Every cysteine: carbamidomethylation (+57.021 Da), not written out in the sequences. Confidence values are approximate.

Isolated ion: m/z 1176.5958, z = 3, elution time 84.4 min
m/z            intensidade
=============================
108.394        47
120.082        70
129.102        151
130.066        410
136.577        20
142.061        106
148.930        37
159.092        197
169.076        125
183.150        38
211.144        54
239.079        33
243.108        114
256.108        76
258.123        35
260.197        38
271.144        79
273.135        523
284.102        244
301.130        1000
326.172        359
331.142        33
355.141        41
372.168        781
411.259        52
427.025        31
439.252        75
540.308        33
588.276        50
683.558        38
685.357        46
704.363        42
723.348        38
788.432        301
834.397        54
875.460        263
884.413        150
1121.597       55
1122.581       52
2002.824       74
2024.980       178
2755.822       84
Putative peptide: NWAAPLDITYMVKPADELSGSFFVSPTCGLLK
Confidence in the match: 60%
Ions assigned: y2 = 260.197, y7 = 788.432, y8 = 875.460, y10 = 1121.597, y19 = 2024.980, b2 = 301.130, b3 = 372.168, y1-H2O = 129.102, b2-NH3 = 284.102, b3-NH3 = 355.141, a2 = 273.135, PL-CO internal = 183.150, PL internal = 211.144, WA internal = 258.123, PLD internal = 326.172, CGL internal = 331.142, PLDI internal = 439.252, Imm-F = 120.082, Imm-W = 159.092

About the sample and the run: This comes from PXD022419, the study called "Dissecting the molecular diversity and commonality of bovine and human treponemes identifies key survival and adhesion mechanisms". Conditions of this sample: material: cell pellet. Digested with trypsin. Instrument | Q Exactive.